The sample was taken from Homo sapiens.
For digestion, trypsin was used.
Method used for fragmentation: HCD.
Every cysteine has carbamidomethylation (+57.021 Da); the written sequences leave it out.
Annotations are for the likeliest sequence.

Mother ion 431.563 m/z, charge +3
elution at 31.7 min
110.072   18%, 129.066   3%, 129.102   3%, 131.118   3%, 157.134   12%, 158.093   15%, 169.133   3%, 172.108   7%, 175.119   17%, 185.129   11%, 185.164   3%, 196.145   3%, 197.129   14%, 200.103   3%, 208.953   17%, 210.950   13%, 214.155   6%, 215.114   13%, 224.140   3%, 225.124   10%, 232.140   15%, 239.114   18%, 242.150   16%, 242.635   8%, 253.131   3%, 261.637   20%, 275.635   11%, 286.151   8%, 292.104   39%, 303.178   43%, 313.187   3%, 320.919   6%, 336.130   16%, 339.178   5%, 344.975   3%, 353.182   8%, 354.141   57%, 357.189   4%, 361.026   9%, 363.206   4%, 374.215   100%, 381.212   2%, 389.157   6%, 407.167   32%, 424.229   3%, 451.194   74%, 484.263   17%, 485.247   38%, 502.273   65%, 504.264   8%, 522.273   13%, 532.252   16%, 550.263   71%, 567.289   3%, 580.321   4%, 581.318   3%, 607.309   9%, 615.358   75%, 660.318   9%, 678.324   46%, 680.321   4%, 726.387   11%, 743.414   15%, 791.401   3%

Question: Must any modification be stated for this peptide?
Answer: Modifications to report: none.

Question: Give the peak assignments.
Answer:
y1+ +R 175.119
y2+ +G 232.140
y3+ +A 303.178
y4+ +A 374.215
y5+ +Q 502.273
y6+ +L 615.358
y7+ +Q 743.414
b2+ +HT 239.114
b3+ +D 354.141
b4+ +P 451.194
b5+ +V 550.263
b5++ 275.635
b6+ +Q 678.324
b7+ +L 791.401
y1-NH3+ 158.093
y2-NH3+ 215.114
y3-NH3+ 286.151
y4-NH3+ 357.189
y5-NH3+ 485.247
y7-NH3+ 726.387
b3-H2O+ 336.130
b5-H2O+ 532.252
int(AG) 129.066
int(PV-CO) 169.133
int(QA-CO) 172.108
int(PV) 197.129
int(QA) 200.103
int(QL-CO) 214.155
int(QL) 242.150
int(LQA) 313.187
immonium H 110.072

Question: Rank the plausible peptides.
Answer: HTDPVQLQAAGR
Confidence in the match: confident
Not ruled out: n/a